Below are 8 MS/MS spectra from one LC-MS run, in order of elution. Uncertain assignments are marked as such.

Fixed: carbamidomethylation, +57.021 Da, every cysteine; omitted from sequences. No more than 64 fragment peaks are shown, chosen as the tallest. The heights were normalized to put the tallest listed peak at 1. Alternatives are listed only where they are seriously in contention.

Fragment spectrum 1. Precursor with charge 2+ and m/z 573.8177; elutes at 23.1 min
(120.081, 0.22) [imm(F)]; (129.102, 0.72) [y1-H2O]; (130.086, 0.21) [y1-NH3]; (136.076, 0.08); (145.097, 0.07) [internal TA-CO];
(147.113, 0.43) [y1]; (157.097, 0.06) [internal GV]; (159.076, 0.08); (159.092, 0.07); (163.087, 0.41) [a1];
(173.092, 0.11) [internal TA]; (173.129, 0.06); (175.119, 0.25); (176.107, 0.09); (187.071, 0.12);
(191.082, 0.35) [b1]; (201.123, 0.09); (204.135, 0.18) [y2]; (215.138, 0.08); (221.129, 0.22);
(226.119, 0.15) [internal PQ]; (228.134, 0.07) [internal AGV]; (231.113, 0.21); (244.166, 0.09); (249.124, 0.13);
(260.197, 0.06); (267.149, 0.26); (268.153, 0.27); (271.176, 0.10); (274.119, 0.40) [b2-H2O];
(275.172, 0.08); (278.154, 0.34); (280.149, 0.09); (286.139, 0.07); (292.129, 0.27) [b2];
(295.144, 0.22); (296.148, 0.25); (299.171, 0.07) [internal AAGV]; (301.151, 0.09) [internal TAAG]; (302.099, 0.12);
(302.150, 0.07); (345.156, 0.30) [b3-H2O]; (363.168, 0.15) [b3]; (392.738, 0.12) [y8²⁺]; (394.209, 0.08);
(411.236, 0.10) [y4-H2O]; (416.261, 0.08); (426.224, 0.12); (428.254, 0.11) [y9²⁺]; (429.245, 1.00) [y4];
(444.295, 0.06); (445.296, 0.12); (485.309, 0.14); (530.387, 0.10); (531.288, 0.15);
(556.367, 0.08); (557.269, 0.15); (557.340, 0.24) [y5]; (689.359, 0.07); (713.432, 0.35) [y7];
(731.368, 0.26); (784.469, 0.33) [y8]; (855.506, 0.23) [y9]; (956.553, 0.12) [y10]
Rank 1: (carb)-FTAAGVKPQGK (high, 99%)

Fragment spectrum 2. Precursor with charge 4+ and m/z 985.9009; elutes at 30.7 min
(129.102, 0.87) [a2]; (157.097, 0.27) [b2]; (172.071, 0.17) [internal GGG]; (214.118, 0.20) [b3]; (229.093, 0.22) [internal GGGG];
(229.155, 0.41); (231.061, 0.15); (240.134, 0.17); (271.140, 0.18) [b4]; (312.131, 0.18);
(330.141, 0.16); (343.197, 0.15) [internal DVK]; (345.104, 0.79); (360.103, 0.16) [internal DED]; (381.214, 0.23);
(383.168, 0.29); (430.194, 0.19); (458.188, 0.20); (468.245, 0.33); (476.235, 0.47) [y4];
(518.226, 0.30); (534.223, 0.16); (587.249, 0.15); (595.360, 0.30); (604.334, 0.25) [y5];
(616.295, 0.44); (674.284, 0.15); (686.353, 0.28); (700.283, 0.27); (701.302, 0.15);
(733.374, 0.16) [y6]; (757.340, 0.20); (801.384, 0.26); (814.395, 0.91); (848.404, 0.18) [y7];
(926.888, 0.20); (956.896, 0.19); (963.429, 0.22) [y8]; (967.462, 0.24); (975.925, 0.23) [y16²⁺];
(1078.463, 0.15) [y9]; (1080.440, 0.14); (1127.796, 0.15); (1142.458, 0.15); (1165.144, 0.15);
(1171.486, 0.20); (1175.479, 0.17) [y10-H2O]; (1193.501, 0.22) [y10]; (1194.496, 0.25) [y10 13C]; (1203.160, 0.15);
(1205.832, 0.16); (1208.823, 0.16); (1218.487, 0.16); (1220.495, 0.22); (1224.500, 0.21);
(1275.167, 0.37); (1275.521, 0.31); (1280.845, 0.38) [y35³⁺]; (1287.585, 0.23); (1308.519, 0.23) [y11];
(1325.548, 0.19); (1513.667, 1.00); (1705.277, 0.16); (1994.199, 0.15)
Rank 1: VGGGGTAGGDRWEGEDEDEDVKDNWDDDDDEKKEEA as its M+1 isotope (medium, 80%) or VGGGGTAGGDRWEGEDEDEDVKDN(deam)WDDDDDEKKEEA (very low, 5%)
The 1 Da shift has two readings: isotope or deamidation.

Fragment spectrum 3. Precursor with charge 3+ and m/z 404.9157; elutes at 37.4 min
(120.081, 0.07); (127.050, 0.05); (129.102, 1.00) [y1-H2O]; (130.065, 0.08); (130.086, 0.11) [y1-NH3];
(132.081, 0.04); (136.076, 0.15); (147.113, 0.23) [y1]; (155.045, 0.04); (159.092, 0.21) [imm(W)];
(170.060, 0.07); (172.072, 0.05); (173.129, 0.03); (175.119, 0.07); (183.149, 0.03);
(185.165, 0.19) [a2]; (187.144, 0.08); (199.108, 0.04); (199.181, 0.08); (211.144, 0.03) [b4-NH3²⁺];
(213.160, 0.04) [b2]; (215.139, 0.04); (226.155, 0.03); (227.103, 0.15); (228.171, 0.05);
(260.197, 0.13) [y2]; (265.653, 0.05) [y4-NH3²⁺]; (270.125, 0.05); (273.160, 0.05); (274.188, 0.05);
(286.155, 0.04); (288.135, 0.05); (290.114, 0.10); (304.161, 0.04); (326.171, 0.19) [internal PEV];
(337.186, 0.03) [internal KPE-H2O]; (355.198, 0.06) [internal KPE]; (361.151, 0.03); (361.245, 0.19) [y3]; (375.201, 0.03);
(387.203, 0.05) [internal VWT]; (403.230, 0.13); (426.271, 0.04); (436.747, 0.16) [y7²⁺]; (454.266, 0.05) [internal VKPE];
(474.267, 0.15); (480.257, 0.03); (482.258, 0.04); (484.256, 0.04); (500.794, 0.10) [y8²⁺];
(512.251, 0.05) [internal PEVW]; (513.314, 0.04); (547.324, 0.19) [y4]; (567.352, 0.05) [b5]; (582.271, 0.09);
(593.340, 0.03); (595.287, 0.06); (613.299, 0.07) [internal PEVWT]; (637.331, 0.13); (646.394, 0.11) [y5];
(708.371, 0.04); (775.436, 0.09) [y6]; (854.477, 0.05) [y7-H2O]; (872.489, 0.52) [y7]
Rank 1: LVKPEVWTLK (high, 99%)

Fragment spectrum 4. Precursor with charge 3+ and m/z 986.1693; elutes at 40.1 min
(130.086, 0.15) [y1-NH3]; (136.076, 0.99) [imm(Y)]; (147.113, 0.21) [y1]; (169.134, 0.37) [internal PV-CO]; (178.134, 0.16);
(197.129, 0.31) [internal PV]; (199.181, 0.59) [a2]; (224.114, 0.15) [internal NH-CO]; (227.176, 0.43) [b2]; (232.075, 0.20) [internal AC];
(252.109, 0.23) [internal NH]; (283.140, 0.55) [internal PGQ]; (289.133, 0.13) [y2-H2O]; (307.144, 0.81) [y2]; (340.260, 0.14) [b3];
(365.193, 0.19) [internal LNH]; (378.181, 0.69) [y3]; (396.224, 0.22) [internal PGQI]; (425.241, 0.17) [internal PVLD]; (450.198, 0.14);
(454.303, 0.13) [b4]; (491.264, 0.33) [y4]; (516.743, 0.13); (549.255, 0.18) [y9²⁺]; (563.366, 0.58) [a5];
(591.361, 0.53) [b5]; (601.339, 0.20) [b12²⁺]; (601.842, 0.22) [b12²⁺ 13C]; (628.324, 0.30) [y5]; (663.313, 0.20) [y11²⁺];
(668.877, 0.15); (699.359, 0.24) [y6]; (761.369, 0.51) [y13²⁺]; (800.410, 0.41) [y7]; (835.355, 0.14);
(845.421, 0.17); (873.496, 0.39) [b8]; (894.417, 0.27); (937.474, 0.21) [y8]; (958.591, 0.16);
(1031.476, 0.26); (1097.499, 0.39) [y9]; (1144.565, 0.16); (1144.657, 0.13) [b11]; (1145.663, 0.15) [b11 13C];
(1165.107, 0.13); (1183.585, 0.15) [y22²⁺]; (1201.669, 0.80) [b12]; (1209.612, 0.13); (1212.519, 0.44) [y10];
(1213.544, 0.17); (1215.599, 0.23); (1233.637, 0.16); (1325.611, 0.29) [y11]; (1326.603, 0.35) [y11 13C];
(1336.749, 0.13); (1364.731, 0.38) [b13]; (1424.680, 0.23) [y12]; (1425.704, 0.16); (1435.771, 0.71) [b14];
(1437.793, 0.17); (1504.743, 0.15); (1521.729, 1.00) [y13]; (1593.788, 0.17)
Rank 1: IILNHPGQISAGYAPVLDCHTAHIACK (high, 99%)

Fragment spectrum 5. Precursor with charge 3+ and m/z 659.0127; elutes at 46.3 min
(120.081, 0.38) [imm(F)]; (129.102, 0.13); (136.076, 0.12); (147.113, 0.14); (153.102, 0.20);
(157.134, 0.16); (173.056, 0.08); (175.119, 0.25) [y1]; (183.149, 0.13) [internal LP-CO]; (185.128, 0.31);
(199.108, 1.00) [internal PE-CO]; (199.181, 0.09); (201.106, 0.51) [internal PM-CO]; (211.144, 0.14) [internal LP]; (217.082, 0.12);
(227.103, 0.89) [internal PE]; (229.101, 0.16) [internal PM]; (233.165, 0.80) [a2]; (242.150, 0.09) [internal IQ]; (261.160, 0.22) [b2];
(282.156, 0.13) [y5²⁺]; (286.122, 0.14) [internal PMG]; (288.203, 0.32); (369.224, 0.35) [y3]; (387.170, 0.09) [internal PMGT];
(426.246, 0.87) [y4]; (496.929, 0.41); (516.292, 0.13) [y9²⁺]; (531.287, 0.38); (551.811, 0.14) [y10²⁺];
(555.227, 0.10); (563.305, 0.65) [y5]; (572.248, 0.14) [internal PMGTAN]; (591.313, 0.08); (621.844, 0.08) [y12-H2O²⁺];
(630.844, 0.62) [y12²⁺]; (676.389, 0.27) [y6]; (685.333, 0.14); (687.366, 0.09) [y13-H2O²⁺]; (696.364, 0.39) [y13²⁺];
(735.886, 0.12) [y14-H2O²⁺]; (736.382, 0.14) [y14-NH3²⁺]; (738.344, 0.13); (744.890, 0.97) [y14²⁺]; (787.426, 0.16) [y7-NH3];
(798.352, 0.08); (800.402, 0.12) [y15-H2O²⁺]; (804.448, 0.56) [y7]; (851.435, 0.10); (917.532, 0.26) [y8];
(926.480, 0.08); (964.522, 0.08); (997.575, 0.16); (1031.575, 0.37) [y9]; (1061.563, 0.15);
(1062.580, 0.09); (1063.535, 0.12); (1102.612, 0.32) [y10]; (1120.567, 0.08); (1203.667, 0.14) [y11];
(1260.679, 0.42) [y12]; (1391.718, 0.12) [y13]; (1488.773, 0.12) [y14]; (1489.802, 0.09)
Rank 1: FLPEPMGTANIQLHGPPR (high, 99%)

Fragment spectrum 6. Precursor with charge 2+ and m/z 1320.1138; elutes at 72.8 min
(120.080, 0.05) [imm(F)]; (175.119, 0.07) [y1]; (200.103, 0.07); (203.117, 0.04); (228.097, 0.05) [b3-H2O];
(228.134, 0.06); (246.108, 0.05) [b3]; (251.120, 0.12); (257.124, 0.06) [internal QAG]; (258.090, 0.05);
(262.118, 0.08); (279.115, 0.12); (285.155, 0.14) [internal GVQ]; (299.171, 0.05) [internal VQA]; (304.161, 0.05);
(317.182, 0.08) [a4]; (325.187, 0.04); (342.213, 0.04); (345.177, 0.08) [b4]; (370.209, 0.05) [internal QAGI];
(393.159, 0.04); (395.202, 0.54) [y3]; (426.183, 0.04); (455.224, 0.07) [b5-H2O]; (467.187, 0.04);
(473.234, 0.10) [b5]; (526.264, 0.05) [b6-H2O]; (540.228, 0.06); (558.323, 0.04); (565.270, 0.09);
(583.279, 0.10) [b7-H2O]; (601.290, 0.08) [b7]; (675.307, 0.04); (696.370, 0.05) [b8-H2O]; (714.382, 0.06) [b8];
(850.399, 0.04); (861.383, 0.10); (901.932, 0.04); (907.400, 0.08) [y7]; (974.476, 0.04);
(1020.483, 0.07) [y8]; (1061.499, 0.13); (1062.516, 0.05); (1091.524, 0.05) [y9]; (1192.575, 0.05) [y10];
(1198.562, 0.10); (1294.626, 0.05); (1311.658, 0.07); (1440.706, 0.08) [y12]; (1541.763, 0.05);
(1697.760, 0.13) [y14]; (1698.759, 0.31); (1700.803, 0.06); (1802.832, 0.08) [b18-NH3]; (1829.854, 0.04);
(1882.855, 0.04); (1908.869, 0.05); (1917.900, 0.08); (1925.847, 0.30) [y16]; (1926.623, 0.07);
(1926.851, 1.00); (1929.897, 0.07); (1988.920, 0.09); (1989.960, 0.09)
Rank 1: STGVQAGIPMPCFTTALSFYDGYR (high, 99%)

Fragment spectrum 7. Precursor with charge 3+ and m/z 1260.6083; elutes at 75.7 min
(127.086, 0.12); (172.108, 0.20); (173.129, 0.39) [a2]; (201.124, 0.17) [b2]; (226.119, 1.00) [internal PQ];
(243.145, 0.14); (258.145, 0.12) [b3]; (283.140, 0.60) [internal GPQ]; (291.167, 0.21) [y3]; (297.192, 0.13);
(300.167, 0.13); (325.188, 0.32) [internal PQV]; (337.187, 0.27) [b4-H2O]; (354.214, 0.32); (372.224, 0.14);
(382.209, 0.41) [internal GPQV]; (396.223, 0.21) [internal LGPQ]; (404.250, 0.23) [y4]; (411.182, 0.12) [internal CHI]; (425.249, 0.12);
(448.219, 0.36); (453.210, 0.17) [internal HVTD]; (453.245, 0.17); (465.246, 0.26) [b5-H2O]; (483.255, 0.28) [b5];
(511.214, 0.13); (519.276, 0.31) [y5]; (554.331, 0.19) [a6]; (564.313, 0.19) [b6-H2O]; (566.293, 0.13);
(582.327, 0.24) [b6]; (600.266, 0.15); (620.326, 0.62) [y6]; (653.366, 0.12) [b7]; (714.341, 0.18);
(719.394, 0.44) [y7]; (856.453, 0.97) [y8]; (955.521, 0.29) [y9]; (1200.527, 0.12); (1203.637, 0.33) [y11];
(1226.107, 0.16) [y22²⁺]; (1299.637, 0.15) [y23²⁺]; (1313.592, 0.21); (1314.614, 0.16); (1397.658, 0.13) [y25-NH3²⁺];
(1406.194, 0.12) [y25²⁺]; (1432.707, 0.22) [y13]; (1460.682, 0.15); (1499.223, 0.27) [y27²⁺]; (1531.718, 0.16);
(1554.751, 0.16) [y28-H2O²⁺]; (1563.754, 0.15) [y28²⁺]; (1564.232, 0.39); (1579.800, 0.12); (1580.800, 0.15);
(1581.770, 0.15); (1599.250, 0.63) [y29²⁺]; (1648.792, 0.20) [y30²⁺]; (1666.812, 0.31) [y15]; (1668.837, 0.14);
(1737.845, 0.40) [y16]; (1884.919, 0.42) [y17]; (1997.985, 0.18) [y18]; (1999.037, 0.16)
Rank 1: SLGPQVAEGENVFGVCHIFASFNDTFVHVTDLSGK as its M+1 isotope (fairly high, 90%)

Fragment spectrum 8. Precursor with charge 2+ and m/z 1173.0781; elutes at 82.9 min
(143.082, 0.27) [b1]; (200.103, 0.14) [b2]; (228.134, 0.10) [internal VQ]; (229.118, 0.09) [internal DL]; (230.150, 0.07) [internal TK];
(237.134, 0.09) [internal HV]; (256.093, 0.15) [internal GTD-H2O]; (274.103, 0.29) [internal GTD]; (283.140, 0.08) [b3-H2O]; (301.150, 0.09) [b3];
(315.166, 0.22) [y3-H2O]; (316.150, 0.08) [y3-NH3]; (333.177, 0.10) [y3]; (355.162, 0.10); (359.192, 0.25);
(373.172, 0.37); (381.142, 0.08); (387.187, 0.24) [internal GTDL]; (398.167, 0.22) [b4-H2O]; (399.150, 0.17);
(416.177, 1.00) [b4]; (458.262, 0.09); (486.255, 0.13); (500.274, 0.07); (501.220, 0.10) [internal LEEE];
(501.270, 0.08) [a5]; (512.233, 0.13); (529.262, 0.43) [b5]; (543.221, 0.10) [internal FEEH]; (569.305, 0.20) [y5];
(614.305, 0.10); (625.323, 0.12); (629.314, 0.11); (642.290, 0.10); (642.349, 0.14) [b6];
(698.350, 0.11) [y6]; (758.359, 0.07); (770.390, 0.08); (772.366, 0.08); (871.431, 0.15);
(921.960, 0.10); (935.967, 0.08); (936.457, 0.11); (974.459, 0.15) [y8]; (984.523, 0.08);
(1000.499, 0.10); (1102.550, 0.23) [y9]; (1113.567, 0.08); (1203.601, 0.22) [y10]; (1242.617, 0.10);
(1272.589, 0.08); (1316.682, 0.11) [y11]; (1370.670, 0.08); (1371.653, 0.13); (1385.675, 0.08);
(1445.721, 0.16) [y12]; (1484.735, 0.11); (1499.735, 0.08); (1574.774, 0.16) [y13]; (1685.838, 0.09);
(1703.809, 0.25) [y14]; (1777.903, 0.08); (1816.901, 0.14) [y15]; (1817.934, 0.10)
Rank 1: (carb)-VGTDLLEEEITKFEEHVQSV (high, 99%)

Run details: Sample from Homo sapiens. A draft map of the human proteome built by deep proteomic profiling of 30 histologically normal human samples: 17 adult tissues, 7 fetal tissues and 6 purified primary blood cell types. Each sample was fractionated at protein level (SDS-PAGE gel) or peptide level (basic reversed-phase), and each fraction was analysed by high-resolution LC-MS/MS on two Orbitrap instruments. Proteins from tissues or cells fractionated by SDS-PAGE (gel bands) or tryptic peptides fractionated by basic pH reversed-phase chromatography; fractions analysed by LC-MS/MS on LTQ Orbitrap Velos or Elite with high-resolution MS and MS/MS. Recorded for this sample: clinical group: histologically normal; time: adult; material: monocytes; extract: basic reversed-phase peptide fractionation; method: basic reversed-phase fractionation, LTQ Orbitrap Elite; fraction: 05. The technique used to fragment the peptides was HCD.